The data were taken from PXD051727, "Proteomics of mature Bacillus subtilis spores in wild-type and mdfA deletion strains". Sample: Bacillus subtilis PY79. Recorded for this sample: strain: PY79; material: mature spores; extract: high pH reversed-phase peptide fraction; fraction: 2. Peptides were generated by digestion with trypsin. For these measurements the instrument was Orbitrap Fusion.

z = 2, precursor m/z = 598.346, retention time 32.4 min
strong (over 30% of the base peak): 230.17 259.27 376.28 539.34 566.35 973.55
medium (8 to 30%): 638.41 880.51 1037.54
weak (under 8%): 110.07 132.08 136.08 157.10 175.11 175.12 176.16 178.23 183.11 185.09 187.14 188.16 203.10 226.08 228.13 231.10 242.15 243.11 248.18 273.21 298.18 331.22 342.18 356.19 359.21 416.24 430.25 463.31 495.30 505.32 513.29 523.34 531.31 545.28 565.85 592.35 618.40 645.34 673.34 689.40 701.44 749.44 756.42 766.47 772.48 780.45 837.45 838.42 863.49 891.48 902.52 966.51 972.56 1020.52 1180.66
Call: TTINQVYK[+229.1629]
Assignment confidence: very strong
Chemical formula: C51[13C]4H91N12[15N]O16
Theoretical neutral mass: 1194.6811 Da
Share of listed intensity explained: 34%
Bonds covered: 6 of 7
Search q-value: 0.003
From protein: Asparagine--tRNA ligase (asnS, P39772)
Measured neutral mass: 1194.677 Da
Residues the ladder does not order: none
Matched peaks: 136.08 = Imm-Y | 175.11 = a(2) | 185.09 = b(2)-18 | 203.10 = b(2) | 230.17 = intact tag | 298.18 = b(3)-18 | 342.18 = NQV internal | 356.19 = INQ internal | 376.28 = y(1) | 539.34 = y(2) | 638.41 = y(3) | 749.44 = y(4)-17 | 766.47 = y(4) | 863.49 = y(5)-17 | 880.51 = y(5)